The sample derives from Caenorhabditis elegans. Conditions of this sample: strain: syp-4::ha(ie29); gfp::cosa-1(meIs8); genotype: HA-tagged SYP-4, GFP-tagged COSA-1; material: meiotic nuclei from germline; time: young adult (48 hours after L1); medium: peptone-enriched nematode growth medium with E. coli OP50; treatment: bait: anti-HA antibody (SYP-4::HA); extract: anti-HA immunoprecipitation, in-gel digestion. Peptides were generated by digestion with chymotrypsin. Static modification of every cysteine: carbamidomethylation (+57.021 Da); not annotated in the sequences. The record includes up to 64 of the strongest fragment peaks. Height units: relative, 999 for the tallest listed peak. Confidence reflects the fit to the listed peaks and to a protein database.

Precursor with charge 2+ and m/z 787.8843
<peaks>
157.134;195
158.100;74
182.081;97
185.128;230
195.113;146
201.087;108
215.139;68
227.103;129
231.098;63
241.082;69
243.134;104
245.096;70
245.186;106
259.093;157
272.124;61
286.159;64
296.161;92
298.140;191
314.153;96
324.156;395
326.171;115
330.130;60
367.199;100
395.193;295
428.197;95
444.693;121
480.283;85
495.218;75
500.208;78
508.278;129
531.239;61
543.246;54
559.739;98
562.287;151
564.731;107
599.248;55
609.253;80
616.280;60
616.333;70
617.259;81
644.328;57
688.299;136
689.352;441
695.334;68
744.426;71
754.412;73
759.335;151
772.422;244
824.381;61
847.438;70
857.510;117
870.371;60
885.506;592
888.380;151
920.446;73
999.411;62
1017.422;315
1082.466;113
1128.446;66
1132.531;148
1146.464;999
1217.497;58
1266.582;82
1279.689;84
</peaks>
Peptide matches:
1) PM[Oxidation]DKEAAEEEIALL, probability 98%
Elemental formula: C67H111N15O26S | Error: -0.3 ppm | Explained intensity: 34% | Backbone bonds with an ion: 8 of 13 | Protein match: DM2 domain-containing protein (CELE_T24G10.2, Q22749) | Residues: 11-24 | Measured neutral mass: 1573.754 Da | Order not fixed by the main ion series: P1-M2, D3-E5, I11-A12
Peak identities: b2 at 245.096, y2 at 245.186, internal EAA at 272.124, internal AEE at 330.130, b8++ at 444.693, b9-H2O++ at 500.208, b10-H2O++ at 564.731, b5-H2O at 599.248, b5 at 617.259, b6 at 688.299, b7-CH4SO at 695.334, b7 at 759.335, b8-CH4SO at 824.381, b8-H2O at 870.371, b8 at 888.380, b9-H2O at 999.411, b9 at 1017.422, b10-CH4SO at 1082.466, b10-H2O at 1128.446, b10 at 1146.464, b12-CH4SO at 1266.582